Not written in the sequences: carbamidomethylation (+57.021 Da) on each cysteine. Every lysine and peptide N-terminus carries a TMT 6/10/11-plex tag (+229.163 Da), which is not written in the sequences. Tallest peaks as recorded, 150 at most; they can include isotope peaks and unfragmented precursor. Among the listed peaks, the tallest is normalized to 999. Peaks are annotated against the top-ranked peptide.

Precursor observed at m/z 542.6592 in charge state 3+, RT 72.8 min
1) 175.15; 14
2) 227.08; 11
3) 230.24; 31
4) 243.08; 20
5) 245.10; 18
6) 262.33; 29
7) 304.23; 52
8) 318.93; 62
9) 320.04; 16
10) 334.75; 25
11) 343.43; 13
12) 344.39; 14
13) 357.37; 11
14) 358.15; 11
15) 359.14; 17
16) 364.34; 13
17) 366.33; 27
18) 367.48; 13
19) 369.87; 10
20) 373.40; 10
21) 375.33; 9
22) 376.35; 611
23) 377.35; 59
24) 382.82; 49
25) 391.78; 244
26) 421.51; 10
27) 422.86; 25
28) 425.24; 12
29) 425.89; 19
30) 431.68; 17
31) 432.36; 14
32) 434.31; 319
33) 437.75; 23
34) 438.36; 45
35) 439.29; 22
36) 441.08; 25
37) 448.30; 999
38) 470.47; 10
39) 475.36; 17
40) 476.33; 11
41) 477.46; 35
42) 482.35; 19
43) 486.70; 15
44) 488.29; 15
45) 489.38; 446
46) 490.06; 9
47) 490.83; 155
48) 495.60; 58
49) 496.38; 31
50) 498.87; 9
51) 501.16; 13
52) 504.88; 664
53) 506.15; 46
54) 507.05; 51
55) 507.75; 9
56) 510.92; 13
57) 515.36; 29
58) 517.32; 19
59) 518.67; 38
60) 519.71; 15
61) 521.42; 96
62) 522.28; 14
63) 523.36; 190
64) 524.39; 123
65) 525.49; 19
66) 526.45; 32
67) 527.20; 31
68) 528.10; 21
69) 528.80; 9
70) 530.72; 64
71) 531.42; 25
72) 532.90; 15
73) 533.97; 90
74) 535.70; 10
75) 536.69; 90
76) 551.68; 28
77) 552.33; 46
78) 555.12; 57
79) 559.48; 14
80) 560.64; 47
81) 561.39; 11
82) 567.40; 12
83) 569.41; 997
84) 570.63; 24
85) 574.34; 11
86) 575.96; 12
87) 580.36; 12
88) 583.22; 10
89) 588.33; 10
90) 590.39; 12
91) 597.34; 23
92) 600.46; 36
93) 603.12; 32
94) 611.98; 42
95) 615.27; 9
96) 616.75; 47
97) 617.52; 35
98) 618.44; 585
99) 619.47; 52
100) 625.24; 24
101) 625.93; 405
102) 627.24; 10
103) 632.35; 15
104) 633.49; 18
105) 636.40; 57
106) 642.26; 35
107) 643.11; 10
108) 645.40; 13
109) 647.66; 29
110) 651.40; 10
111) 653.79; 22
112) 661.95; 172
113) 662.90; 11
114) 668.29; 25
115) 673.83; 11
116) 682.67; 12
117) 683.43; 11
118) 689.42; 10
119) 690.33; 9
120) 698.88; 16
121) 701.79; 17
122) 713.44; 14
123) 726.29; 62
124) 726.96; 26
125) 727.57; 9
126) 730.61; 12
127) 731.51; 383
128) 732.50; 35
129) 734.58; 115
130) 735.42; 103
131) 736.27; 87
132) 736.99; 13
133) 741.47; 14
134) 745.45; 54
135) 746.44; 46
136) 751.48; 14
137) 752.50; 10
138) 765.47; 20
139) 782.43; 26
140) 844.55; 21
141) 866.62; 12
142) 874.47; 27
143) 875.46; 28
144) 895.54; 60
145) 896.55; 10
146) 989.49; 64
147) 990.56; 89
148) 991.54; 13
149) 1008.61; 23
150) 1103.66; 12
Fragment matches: y1 +K (376.35), y2 +I (489.38), y3 +E (618.44), y4 +L (731.51), y5 +I (844.55), y5(2+) (422.86), b2 +AH (438.36), b4 +ET (668.29), b5 +N (782.43), b5(2+) (391.78), b6 +I (895.54), b6(2+) (448.30), b7 +L (1008.61), b7(2+) (504.88), b8(2+) +E (569.41), b9(2+) +I (625.93), y3-18 (600.46), y7-18(2+) (521.42), b7-18 (990.56), p-18(3+) (536.69), y1 M+1 (377.35), y3 M+1 (619.47), y4 M+1 (732.50), b6 M+1 (896.55), b7-18 M+1 (991.54)
Likeliest peptide: AHETNILEIK
Chance of being right: 0.99
PTMs: only the fixed ones; Calculated monoisotopic mass: 1624.9554 Da; Error: +0.2 ppm; Bonds covered: 7 of 9; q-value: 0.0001; Neutral mass: 1624.956 Da

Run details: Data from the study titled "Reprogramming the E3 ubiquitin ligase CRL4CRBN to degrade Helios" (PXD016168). Source organism: Homo sapiens. Experimental condition: run type: fraction series; strain: Jurkat; material: cells; health: T-cell acute lymphoblastic leukemia cell line; time: 4 hours; tmt channels: vehicle (DMSO) x3, ALV1 1 µM, ALV2 1 µM; fraction: 8. The digestion used trypsin. Fragment spectra were generated by CID and measured on Orbitrap Fusion Lumos. Fragments were measured at unit resolution, so match them within 0.5 m/z.